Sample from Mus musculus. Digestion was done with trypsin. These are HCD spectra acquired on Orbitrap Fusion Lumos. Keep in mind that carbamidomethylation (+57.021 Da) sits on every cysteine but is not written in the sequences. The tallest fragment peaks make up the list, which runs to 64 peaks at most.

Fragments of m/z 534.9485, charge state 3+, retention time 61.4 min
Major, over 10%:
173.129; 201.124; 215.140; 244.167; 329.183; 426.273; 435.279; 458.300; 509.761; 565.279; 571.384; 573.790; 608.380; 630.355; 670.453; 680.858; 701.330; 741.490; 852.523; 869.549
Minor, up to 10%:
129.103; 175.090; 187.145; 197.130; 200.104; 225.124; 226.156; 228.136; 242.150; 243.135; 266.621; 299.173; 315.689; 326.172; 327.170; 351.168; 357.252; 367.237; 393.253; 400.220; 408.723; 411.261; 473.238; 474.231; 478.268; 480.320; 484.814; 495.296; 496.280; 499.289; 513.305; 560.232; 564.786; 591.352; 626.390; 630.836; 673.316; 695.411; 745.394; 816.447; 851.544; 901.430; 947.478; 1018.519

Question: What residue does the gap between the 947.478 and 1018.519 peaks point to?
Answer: The gap amounts to 71.041; the matching residue is alanine (A) at residue mass 71.037.

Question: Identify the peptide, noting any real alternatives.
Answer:
1. ELTLQAMADGVNKGR [99%]

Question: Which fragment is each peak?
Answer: 315.689 (y6++) | 745.394 (y7) | 408.723 (y8++) | 947.478 (y9) | 1018.519 (y10) | 509.761 (y10++) | 573.790 (y11++) | 680.858 (y13++) | 243.135 (b2) | 564.786 (y11-H2O++) | 565.279 (y11-NH3++) | 225.124 (b2-H2O) | 326.172 (b3-H2O) | 215.140 (a2)
Likely interfering peptide: TVQAVLTIPK (2+), giving 201.124 (b2) | 244.167 (y2) | 329.183 (b3) | 357.252 (y3) | 400.220 (b4) | 458.300 (y4) | 499.289 (b5) | 571.384 (y5) | 670.453 (y6) | 741.490 (y7) | 869.549 (y8)